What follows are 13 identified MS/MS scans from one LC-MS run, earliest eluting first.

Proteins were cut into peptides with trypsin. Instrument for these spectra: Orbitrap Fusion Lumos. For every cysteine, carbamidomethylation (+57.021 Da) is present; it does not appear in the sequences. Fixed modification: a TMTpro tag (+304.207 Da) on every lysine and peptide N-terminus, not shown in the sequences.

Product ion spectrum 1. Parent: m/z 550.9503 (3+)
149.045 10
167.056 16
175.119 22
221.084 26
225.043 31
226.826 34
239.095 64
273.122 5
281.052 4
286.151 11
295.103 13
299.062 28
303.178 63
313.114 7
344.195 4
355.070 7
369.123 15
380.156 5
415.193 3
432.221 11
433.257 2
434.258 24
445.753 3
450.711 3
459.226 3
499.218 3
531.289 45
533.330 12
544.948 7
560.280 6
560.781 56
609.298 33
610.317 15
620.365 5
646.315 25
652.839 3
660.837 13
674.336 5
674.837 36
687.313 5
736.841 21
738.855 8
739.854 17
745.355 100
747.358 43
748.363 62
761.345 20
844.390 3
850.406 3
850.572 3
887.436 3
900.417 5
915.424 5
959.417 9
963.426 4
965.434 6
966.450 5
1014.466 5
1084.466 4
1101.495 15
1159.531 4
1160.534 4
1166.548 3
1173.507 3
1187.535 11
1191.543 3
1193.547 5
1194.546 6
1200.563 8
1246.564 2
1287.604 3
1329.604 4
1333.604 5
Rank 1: EVSNRDDVEQR
Est. probability: 0.99
Modifications: only the fixed ones
Bonds covered: 9 of 10
Peak annotations:
- y2, 303.178
- b7(2+), 560.781
- y4, 531.289
- b9(2+), 674.837
- y10(2+), 609.298
- y5, 646.315
- b1, 434.258
- y1, 175.119
- y6, 761.345
- b8(2+), 610.317
- y9-NH3, 1101.495
- b2, 533.330
- y2-NH3, 286.151
- y3, 432.221
- y10-NH3, 1200.563
- p-H2O(3+), 544.948
- y8-NH3, 1014.466
- y7-NH3, 900.417
- b5(2+), 445.753
- y7(2+), 459.226
- y7-NH3(2+), 450.711
- y3-NH3, 415.193

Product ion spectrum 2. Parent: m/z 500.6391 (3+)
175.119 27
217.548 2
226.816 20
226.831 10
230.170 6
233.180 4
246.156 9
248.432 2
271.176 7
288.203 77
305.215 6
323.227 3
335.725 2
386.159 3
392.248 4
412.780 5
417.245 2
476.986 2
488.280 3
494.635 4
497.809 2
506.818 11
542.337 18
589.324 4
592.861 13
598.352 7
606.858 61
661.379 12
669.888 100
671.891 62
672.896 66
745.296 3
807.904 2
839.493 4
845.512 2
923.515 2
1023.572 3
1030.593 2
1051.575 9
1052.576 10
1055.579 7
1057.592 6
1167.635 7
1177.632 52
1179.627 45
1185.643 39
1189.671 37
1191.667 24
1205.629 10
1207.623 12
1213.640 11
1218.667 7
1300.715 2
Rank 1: SKSTAEIR
Est. probability: 0.99
Modifications: only the fixed ones
Bonds covered: 6 of 7
Peak annotations:
- y2, 288.203
- b6(2+), 606.858
- y1, 175.119
- b5(2+), 542.337
- b4(2+), 506.818
- y2-NH3, 271.176
- intact tag, 305.215
- b2(2+), 412.780
- p-H2O(3+), 494.635
- b1, 392.248
- y4, 488.280
- b4-H2O(2+), 497.809
- y3, 417.245

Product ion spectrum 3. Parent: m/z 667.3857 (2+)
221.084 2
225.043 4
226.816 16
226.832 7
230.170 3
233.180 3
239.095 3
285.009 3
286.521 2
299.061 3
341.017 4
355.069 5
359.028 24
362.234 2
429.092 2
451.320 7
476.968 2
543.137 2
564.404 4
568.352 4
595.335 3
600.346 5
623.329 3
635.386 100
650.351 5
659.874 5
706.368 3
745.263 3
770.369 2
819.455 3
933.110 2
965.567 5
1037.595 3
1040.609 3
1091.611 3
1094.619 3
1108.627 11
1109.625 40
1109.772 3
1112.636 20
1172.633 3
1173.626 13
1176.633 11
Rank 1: GSSSM[Oxidation]LK
Est. probability: 0.90
Modifications: oxidation on M5
Bonds covered: 4 of 6
Peak annotations:
- p-CH4SO(2+), 635.386
- y1, 451.320
- y2, 564.404
- b6-CH4SO, 819.455
- b5-CH4SO, 706.368
- b4, 623.329
- a4, 595.335
- b5, 770.369
- b1, 362.234

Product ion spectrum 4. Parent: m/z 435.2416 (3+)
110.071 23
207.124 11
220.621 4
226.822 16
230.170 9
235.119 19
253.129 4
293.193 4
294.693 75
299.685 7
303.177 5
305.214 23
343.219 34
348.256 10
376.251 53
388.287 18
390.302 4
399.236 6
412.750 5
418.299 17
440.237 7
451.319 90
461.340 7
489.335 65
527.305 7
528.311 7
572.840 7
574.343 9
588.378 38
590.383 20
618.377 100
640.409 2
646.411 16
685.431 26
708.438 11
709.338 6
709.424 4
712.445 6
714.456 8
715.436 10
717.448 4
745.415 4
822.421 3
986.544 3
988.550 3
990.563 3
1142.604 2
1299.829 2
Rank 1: LLDAM[Oxidation]HQR
Est. probability: 0.90
Modifications: oxidation on M5
Bonds covered: 5 of 7
Peak annotations:
- intact tag, 305.214
- imm H, 110.071
- b1, 418.299
- b3, 646.411
- y3, 440.237
- y6-CH4SO, 709.338
- y2, 303.177
- b4, 717.448
- a1, 390.302
- y3(2+), 220.621
- y7-CH4SO, 822.421

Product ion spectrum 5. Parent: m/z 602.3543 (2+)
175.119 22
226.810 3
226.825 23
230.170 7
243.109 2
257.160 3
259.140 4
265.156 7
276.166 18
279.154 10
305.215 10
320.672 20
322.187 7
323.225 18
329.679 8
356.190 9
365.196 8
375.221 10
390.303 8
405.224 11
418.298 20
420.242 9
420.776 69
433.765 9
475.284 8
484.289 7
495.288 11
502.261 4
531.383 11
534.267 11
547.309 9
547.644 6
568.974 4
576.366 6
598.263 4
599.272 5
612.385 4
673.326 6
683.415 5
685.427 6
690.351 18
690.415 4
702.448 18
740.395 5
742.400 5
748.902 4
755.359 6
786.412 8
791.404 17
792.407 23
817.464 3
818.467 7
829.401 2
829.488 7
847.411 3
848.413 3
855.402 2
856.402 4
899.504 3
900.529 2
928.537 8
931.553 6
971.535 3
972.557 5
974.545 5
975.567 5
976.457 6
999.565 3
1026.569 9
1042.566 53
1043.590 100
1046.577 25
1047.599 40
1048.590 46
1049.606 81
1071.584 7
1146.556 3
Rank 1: LIGNPETR
Est. probability: 0.90
Modifications: only the fixed ones
Bonds covered: 5 of 7
Peak annotations:
- y1, 175.119
- b1, 418.298
- b4, 702.448
- y2, 276.166
- b2, 531.383
- intact tag, 305.215
- b6, 928.537
- a1, 390.303
- y7, 786.412
- y6, 673.326
- b4-NH3, 685.427
- y5-NH3, 599.272
- y4, 502.261
- y2-NH3, 259.140
Probably co-isolated: ATVNQLVR (2+, m/z 602.87): b3 576.366, b4 690.415, b5 818.467, y7 829.488, b6 931.553

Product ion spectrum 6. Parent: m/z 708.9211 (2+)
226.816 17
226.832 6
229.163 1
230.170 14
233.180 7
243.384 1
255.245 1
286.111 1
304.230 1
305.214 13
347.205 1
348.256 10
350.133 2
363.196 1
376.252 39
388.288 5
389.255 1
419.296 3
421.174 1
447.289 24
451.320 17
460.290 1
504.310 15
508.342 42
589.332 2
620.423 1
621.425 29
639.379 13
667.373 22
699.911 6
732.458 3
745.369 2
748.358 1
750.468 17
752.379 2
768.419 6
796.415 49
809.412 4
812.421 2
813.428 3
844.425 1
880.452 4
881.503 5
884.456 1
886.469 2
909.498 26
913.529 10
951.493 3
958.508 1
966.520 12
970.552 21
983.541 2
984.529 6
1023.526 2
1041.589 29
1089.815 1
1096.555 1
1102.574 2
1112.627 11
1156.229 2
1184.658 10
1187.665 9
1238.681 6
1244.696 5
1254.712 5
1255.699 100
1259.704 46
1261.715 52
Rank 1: AAGYELGK
Est. probability: 0.99
Modifications: only the fixed ones
Bonds covered: 7 of 7
Peak annotations:
- b5, 796.415
- y2, 508.342
- b1, 376.252
- y7, 1041.589
- y3, 621.425
- b6, 909.498
- b2, 447.289
- b4, 667.373
- y6, 970.552
- y4, 750.468
- y1, 451.320
- b3, 504.310
- intact tag, 305.214
- a4, 639.379
- b7, 966.520
- a1, 348.256
- y5, 913.529
- a5, 768.419
- p-H2O(2+), 699.911
- a6, 881.503
- y4-H2O, 732.458
- a2, 419.296
- int(GYE), 350.133
- int(AGYE), 421.174

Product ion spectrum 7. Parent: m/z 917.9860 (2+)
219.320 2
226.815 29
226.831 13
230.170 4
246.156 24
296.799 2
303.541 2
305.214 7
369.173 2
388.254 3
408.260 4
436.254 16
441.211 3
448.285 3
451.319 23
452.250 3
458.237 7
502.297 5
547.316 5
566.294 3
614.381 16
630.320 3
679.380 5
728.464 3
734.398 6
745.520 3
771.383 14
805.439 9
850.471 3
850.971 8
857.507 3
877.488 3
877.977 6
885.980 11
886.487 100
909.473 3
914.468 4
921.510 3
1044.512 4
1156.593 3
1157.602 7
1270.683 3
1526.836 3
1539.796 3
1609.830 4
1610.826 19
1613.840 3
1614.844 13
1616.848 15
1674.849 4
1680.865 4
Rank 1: M[Oxidation]NIIEANVATPDAR
Est. probability: 0.90
Modifications: oxidation on M1
Bonds covered: 7 of 13
Peak annotations:
- y2, 246.156
- intact tag, 305.214
- y4, 458.237
- b2-CH4SO, 502.297
- b3, 679.380
- y9, 914.468
- y11, 1156.593
- b5, 921.510
- y6, 630.320
- p-NH3(2+), 909.473
- b2, 566.294
- b5-CH4SO, 857.507
- y4-NH3, 441.211
- b4-CH4SO, 728.464
- b1, 452.250

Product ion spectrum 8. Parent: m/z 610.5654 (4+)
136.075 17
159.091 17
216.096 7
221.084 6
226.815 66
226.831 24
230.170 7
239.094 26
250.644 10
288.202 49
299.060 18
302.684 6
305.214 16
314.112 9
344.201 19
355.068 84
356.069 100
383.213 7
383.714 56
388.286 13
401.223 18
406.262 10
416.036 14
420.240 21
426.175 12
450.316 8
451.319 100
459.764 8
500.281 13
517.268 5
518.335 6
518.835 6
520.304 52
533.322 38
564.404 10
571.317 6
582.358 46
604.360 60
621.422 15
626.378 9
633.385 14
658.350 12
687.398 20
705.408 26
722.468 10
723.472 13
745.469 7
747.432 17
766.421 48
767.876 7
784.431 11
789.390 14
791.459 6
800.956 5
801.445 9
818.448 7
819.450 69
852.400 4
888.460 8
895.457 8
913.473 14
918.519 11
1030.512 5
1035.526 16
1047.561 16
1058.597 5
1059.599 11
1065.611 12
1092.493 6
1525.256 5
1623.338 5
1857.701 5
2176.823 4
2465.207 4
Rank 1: TNLNYQQTHFVMSAPDIR
Est. probability: 0.99
Modifications: only the fixed ones
Bonds covered: 11 of 17
Peak annotations:
- b2, 520.304
- y2, 288.202
- b4, 747.432
- imm Y, 136.075
- y9, 1035.526
- intact tag, 305.214
- b3, 633.385
- y7, 789.390
- y4, 500.281
- y6, 658.350
- y4(2+), 250.644
- b1, 406.262
- y8, 888.460
- b10-NH3(2+), 767.876
- y5, 571.317
Probably co-isolated: DIATNVEWM[Oxidation]K (3+, m/z 611.00): y1 451.319, b2 533.322, b3 604.360, b4 705.408, y3 784.431, b5 819.450, y4 913.473, b6 918.519, b7 1047.561

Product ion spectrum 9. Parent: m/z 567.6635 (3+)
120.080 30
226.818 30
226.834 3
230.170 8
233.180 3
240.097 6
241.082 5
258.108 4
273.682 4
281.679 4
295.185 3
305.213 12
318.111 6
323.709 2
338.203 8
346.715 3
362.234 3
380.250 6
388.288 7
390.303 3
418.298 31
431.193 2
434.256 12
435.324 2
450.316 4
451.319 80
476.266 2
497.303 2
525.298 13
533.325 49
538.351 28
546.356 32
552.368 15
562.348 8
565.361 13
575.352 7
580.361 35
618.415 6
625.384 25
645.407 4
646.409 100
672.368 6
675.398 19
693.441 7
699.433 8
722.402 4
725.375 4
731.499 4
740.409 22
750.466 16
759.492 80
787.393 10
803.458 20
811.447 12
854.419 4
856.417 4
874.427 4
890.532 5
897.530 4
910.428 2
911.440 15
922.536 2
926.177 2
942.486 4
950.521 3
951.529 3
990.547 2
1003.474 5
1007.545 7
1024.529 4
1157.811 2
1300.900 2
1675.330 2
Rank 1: EVILMADSSK
Est. probability: 0.99
Modifications: only the fixed ones
Bonds covered: 9 of 9
Peak annotations:
- b3, 646.409
- y1, 451.319
- b4, 759.492
- b2, 533.325
- y2, 538.351
- y3, 625.384
- y4, 740.409
- b1, 434.256
- y5, 811.447
- intact tag, 305.213
- a3, 618.415
- int(MAD), 318.111
- b5, 890.532
- y4-H2O, 722.402
- a4, 731.499
- y6, 942.486
- int(LMAD), 431.193

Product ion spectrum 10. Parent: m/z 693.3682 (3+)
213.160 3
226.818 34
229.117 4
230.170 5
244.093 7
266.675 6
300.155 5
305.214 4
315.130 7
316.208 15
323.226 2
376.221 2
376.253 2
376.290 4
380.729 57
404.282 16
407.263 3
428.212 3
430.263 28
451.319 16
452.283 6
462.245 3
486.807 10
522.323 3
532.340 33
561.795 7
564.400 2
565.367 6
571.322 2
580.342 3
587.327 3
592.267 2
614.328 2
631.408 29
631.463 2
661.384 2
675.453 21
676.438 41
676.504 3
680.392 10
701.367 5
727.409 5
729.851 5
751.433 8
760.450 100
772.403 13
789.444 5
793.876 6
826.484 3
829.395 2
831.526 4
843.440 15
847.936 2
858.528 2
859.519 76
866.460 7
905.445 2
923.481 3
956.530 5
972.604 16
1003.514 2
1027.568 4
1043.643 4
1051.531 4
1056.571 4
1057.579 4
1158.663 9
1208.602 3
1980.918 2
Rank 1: FLDADGQALAANGGNLAR
Est. probability: 0.90
Modifications: only the fixed ones
Bonds covered: 12 of 17
Peak annotations:
- y9, 843.440
- y8, 772.403
- b3, 680.392
- b4, 751.433
- b5, 866.460
- b1, 452.283
- b2, 565.367
- y10, 956.530
- y7, 701.367
- intact tag, 305.214
- b7, 1051.531
- y11, 1027.568
- y6, 587.327
- b6, 923.481

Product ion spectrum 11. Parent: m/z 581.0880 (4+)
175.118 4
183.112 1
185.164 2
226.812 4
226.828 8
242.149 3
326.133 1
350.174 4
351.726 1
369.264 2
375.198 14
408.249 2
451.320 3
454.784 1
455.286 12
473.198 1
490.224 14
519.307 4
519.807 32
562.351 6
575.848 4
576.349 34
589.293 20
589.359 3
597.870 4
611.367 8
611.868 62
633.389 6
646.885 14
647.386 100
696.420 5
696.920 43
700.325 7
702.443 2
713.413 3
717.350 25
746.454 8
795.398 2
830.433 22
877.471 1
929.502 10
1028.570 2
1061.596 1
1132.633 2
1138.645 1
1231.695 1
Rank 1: KGDEIAAVVLQVDAER
Est. probability: 0.99
Modifications: only the fixed ones
Bonds covered: 13 of 15
Peak annotations:
- b7(2+), 647.386
- b6(2+), 611.868
- b8(2+), 696.920
- b5(2+), 576.349
- b4(2+), 519.807
- y6, 717.350
- y7, 830.433
- y5, 589.293
- y3, 375.198
- y4, 490.224
- b3(2+), 455.286
- y8, 929.502
- b9(2+), 746.454
- y6-NH3, 700.325
- y1, 175.118
- y6-H2O(2+), 350.174
- int(LQ), 242.149
- y9, 1028.570
- b1(2+), 369.264
- y4-NH3, 473.198

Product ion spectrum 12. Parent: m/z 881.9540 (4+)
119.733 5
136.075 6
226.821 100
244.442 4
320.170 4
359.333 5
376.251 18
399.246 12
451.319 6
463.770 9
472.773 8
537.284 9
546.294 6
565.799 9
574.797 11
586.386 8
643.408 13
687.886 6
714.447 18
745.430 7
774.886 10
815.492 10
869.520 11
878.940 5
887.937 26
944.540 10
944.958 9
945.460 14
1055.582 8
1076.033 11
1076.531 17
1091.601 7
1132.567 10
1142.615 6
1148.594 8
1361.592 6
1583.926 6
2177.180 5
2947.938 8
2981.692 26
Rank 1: APLGATEM[Oxidation]GLIYVNPEGPDHSGEPLSAAAAIR
Est. probability: 0.90
Modifications: oxidation on M8
Bonds covered: 15 of 31
Peak annotations:
- y18(2+), 887.937
- b1, 376.251
- b5, 714.447
- y21(2+) M+1, 1076.531
- y19(2+) M+1, 945.460
- b4, 643.408
- y9, 869.520
- y21(2+), 1076.033
- b6, 815.492
- y16(2+), 774.886
- y22(2+), 1132.567
- b7, 944.540
- y19(2+), 944.958
- b9, 1148.594
- y11, 1055.582
- b3, 586.386
- y12, 1142.615
- imm Y, 136.075
- y18-H2O(2+), 878.940

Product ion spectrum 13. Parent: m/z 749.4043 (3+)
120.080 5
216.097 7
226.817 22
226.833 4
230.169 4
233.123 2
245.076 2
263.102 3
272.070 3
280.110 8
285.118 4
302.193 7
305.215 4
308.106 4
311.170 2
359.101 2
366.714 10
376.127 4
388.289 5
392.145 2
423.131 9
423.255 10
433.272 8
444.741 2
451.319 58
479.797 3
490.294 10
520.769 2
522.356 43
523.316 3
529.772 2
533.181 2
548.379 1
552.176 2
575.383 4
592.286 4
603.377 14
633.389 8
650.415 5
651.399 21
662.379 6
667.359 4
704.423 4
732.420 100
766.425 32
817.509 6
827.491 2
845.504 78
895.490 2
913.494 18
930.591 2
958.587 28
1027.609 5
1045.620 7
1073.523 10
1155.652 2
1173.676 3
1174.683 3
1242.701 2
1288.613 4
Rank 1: QGLEIISQCFDEAK
Est. probability: 0.99
Modifications: only the fixed ones
Bonds covered: 13 of 13
Peak annotations:
- b4, 732.420
- b5, 845.504
- y1, 451.319
- y2, 522.356
- y4, 766.425
- b6, 958.587
- y3, 651.399
- y5, 913.494
- b3, 603.377
- y6, 1073.523
- b2, 490.294
- int(CFD), 423.131
- int(CF-CO), 280.110
- y3-H2O, 633.389
- b1, 433.272
- b7, 1045.620
- int(SQ), 216.097
- a5, 817.509
- imm F, 120.080
- b7-H2O, 1027.609
- int(SQC), 376.127
- y7-H2O(2+), 592.286
- intact tag, 305.215
- a3, 575.383
- a4, 704.423
- int(CF), 308.106
- y8, 1288.613
- b8 M+1, 1174.683
- b8, 1173.676
- int(FD), 263.102
- int(FDE), 392.145
- y5-H2O, 895.490
- a6, 930.591
- int(DE), 245.076
- b5-H2O, 827.491
- int(CFDE), 552.176